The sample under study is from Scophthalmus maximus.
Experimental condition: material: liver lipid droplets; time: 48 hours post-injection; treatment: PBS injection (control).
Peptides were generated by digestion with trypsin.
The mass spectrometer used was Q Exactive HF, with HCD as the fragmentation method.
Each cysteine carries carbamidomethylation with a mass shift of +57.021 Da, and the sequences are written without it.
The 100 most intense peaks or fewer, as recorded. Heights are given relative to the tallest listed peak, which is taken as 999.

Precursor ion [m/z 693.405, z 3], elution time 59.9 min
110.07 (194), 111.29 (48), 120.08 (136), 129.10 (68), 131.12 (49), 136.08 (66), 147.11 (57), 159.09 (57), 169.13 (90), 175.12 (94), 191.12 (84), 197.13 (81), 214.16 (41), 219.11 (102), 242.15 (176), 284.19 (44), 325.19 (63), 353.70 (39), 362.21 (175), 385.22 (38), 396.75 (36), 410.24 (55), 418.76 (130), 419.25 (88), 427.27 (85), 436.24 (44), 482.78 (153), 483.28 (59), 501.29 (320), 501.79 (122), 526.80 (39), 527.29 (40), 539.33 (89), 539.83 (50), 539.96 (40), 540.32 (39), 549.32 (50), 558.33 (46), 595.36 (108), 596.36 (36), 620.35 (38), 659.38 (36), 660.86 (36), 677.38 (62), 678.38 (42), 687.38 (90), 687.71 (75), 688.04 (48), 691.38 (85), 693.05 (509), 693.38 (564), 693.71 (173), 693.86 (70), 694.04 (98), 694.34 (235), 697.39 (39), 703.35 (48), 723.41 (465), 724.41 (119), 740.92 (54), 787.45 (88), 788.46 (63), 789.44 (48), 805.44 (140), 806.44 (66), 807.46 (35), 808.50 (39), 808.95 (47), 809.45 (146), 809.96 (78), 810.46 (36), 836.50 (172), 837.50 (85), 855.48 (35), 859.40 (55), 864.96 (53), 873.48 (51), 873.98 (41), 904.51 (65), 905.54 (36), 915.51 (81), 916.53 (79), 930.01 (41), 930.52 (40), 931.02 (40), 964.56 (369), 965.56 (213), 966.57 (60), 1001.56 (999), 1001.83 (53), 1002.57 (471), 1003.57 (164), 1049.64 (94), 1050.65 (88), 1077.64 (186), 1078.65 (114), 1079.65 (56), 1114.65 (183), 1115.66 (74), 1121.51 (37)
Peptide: LRDPLQLQLPVQQLTTSK
Conf.: near certain
Modified residues: none
Elemental formula: C92H160N26O28
Calculated monoisotopic mass: 2077.1895 Da
Matched intensity: 58%
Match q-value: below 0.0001
Neutral mass: 2077.193 Da
Order taken from the database: L1-D3, P4-L5, T15-S17
Fragment assignments: y1-H2O = 129.10 | y1 = 147.11 | y3-H2O++ = 159.09 | int(PV-CO) = 169.13 | int(PV) = 197.13 | int(LQ-CO) = 214.16 | int(LQ) = 242.15 | int(PVQ) = 325.19 | b6-NH3++ = 353.70 | b6++ = 362.21 | b3 = 385.22 | b7-NH3++ = 410.24 | b7++ = 418.76 | y4 = 436.24 | b8++ = 482.78 | b8++ iso1 = 483.28 | y9++ = 501.29 | y9++ iso1 = 501.79 | b9++ = 539.33 | b9++ iso1 = 539.83 | y5 = 549.32 | b5 = 595.36 | b5 iso1 = 596.36 | y6-H2O = 659.38 | y6 = 677.38 | b6 = 723.41 | b6 iso1 = 724.41 | y7 = 805.44 | y7 iso1 = 806.44 | b7 = 836.50 | b7 iso1 = 837.50 | y8 = 904.51 | b8 = 964.56 | b8 iso1 = 965.56 | b8 iso2 = 966.57 | y9 = 1001.56 | y9 iso1 = 1002.57 | y9 iso2 = 1003.57 | a9 = 1049.64 | a9 iso1 = 1050.65 | b9 = 1077.64 | b9 iso1 = 1078.65 | b9 iso2 = 1079.65 | y10 = 1114.65 | y10 iso1 = 1115.66